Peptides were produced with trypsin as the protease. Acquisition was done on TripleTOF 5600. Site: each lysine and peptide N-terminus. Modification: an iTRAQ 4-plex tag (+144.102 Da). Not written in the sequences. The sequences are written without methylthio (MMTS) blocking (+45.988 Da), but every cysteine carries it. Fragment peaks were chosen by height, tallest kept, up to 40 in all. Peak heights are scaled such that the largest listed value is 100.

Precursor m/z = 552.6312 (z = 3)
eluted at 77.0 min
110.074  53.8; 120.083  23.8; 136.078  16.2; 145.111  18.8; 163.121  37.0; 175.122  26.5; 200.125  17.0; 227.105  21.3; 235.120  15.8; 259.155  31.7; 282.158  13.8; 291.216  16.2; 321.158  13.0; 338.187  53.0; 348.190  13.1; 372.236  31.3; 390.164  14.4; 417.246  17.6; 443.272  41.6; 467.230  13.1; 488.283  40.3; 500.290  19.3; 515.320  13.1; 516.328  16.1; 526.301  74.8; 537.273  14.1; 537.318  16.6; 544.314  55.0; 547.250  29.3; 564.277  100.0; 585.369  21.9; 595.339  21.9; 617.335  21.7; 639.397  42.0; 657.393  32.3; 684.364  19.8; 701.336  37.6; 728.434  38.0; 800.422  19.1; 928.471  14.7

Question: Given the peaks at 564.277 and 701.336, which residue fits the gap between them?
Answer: The gap comes to 137.059. The residue that fits is histidine (H), residue mass 137.059.

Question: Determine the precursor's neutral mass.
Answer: 1654.872 Da, i.e. (m/z − 1.00728) × 3.

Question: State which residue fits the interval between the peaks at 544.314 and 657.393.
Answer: That is a gap of 113.079, so it matches leucine or isoleucine (L/I) (residue mass 113.084).

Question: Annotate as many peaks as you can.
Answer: 175.122 = y1, 338.187 = y2, 467.230 = y3, 564.277 = y4, 701.336 = y5, 928.471 = y7, 259.155 = b1, 372.236 = b2, 443.272 = b3, 544.314 = b4, 657.393 = b5, 728.434 = b6, 595.339 = b10^2, 321.158 = y2-NH3, 547.250 = y4-NH3, 526.301 = b4-H2O, 639.397 = b5-H2O, 516.328 = a4, 235.120 = internal HP, 390.164 = internal PEY, 110.074 = H immonium, 136.078 = Y immonium

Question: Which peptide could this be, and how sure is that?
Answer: {"NLATLAQVHPEYR": "near certain"}

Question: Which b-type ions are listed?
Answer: b1, b2, b3, b4, b5, b6 and b10.

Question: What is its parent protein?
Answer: Sel1 repeat family protein (DN052_06690, A0A2W1KTN3), residues 165 to 177.

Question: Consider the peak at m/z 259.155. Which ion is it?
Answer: The ion b1 accounts for m/z 259.155: the first residue (N), charge 1+.